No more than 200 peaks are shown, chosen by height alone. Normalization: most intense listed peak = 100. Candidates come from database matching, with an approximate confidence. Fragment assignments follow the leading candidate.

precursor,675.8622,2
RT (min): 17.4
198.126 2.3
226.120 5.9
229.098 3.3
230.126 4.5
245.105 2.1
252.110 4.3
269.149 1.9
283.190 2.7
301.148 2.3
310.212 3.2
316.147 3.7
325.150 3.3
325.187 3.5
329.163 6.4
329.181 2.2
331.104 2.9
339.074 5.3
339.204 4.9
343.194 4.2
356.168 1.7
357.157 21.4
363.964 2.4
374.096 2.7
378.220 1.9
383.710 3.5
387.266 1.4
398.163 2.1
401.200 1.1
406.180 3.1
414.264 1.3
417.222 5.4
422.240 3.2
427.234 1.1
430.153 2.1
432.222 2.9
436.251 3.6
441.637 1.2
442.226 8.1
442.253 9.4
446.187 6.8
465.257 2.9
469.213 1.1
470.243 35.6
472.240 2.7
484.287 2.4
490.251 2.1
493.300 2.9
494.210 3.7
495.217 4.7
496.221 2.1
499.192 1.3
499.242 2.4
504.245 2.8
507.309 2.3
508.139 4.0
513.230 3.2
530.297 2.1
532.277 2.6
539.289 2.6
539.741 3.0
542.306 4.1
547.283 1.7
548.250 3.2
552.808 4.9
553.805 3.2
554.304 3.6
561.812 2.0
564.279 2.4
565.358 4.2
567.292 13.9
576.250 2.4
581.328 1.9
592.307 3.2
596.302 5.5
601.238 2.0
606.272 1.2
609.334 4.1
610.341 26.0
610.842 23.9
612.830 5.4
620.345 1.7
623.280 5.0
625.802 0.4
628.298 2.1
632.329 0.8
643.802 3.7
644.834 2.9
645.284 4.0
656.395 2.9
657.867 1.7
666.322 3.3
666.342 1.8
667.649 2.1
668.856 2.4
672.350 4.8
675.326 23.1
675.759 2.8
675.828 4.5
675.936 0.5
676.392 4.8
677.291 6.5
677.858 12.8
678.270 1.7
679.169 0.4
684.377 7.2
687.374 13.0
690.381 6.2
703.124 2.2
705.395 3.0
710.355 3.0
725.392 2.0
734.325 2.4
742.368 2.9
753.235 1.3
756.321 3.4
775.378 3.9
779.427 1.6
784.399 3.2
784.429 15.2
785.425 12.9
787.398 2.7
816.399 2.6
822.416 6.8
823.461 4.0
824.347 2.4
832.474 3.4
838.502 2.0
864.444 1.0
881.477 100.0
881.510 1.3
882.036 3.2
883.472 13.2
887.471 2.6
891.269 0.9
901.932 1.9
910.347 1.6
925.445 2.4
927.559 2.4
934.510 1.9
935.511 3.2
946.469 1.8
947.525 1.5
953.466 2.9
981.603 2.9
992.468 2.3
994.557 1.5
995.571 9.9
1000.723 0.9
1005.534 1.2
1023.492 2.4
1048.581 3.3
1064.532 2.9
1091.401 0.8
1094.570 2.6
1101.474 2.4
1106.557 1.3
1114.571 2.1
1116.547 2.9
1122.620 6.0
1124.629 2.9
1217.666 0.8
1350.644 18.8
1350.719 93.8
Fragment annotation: [(229.098, "b2"), (329.163, "a3"), (357.157, "b3"), (383.710, "y7-H2O++"), (387.266, "y3"), (398.163, "internal PGQD"), (436.251, "internal PQLP"), (470.243, "b4"), (484.287, "y4-H2O"), (495.217, "internal PPGQD"), (496.221, "internal PPGQD M+1"), (552.808, "y10-H2O++"), (561.812, "y10++"), (567.292, "b5"), (610.341, "y11++"), (610.842, "y11++ M+1"), (687.374, "y6"), (784.429, "y7"), (864.444, "y8-NH3"), (881.477, "y8"), (994.557, "y9"), (1122.620, "y10"), (1350.719, "prec")]
Best candidate: MPQLPPGQDVLR (99%)
Modifications: none; Formula: C59H99N17O17S; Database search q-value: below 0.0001; Residues whose order the peaks leave open: G7-D9, V10-R12

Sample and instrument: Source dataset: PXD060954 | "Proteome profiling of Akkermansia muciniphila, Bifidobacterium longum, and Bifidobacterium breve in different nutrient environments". Species of origin: Akkermansia muciniphila ATCC BAA-835. Sample conditions: strain: ATCC BAA-835; treatment: monoculture; medium: BHI base medium; material: cell pellet; time: 24 h. Proteins were proteolysed with trypsin. Measurements were performed with timsTOF Pro as the instrument.